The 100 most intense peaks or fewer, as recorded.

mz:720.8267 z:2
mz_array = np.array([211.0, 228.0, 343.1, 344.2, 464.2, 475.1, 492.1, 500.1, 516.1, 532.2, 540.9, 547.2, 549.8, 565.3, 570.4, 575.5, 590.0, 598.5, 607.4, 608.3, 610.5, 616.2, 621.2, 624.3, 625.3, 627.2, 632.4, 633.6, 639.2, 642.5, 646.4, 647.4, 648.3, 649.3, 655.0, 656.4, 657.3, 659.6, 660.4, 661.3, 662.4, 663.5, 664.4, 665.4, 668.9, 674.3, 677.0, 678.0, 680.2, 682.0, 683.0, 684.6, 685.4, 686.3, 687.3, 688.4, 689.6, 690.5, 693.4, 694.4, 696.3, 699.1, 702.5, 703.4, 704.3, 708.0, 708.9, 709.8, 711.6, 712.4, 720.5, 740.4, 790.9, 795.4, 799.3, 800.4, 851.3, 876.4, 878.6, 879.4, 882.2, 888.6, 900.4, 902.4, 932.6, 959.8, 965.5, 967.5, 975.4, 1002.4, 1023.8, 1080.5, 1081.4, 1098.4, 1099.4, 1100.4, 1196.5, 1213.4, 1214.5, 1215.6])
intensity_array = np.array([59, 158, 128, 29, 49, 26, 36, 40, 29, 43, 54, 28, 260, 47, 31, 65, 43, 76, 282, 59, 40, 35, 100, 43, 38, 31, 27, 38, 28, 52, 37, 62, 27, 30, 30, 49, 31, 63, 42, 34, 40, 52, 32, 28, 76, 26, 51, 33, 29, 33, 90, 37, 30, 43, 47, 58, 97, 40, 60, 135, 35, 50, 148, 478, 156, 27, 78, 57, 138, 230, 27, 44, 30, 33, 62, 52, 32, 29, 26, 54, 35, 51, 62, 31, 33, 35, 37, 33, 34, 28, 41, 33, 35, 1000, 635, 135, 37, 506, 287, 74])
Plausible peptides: {"NLDPTTSFSDSEK": "99%"}
Modified residues: none
Chemical formula: C60H93N15O26
Theoretical neutral mass: 1439.6416 Da
Mass error: -1.9 ppm
Intensity explained: 47%
Bond coverage: 5 of 12
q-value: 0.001
Residues the ladder does not order: N1-L2, P4-T5, S7-F8, S9-K13
Annotated peaks: 211.0 (b2-NH3); 228.0 (b2); 343.1 (b3); 547.2 (y5-H2O); 549.8 (y10++); 565.3 (y5); 607.4 (y11++); 624.3 (b6-H2O); 694.4 (y6-H2O); 711.6 (precursor-H2O++); 799.3 (y7); 876.4 (b8); 900.4 (y8); 1080.5 (y10-H2O); 1081.4 (y10-NH3); 1098.4 (y10); 1099.4 (y10 isotope); 1196.5 (y11-NH3); 1213.4 (y11); 1214.5 (y11 isotope)

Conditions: Digestion protease: trypsin. Instrument: LTQ Orbitrap Velos, CID. MS2 resolution: low (0.5 m/z tolerance).